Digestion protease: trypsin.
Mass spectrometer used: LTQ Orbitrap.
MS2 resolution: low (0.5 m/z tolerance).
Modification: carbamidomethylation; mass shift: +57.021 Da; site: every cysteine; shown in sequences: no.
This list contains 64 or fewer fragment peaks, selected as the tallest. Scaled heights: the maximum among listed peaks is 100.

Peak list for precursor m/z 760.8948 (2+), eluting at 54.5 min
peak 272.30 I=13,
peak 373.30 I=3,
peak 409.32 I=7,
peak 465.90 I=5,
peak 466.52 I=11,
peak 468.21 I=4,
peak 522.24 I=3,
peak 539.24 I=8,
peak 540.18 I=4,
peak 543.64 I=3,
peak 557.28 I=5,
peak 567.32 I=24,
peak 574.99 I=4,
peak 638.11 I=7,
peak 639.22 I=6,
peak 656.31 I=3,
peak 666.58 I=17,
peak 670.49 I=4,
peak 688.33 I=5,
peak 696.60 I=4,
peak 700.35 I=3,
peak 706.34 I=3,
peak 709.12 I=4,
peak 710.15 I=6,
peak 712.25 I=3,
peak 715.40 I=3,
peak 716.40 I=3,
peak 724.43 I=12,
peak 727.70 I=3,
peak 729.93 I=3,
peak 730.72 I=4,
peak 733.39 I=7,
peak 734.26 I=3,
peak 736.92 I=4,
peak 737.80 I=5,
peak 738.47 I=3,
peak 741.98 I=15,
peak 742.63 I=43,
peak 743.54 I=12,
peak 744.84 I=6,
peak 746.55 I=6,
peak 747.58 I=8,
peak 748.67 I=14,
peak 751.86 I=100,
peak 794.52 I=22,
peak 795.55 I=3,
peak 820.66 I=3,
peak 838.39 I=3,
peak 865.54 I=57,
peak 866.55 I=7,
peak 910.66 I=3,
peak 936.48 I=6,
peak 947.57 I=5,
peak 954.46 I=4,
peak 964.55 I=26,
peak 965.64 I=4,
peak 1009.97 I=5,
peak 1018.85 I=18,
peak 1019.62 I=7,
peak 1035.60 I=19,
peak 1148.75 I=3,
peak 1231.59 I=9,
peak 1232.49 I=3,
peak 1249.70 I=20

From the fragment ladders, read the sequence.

The precursor is at m/z 760.8948, its charge is 2+, and its neutral mass is 1519.775 Da.

With water plus a proton (19.018) as the starting point, the y ladder from the C-terminus reads:
y2 272.30: +253.28 = a gap that could be P + R
y3 409.32: +137.02 = H
y4 466.52: +57.20 = G
y5 567.32: +100.80 = T
y6 666.58: +99.26 = V
y7 794.52: +127.94 = K/Q
y8 865.54: +71.02 = A
y9 964.55: +99.01 = V
y10 1035.60: +71.05 = A
y11 1148.75: +113.15 = L/I
Gap between the last y ion and the whole peptide (MH+): 372.03 = maybe W + W

In the b series, reading runs from the N-terminus and begins at a proton (1.007):
b(n) 373.30: +372.29 = maybe W + W
b(n) 557.28: +183.98 = a gap that could be A + L/I, or P + S
b(n) 656.31: +99.03 = V
b(n) 954.46: +298.15 = a gap (residues unknown)
b(n) 1249.70: +295.24 = a gap (residues unknown)
From the end of the b ladder to the whole peptide (MH+, less water): 253.07 = a gap that could be P + R

The steps fix [gap 372.29]LAVA(K/Q)VTGH[gap 253.28], where a mass stands for residues that they leave open. I and L are not distinguished.

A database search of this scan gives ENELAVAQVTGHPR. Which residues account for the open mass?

The gap of 372.29 is ENE, calculated 372.128.
The gap of 253.28 is PR, calculated 253.154.
Its calculated mass is 1519.774 Da, and the precursor gives 1519.775.

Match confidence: 99%
Peaks accounted for: parent-H2O²⁺ at 751.86; y8 at 865.54; y9 at 964.55; y5 at 567.32; y7 at 794.52; b12 at 1249.70; y10 at 1035.60; y6 at 666.58; y2 at 272.30; y4 at 466.52; b12-H2O at 1231.59; b5-H2O at 539.24; y8 M+1 at 866.55; y3 at 409.32; b9-H2O at 936.48; b5 at 557.28; y9-NH3 at 947.57; y11²⁺ at 574.99; b5-H2O M+1 at 540.18; y13²⁺ at 696.60; y9 M+1 at 965.64; b4-H2O at 468.21; b9 at 954.46; b12-H2O M+1 at 1232.49; y11 at 1148.75; y7 M+1 at 795.55; b8-NH3 at 838.39; b6 at 656.31; b3 at 373.30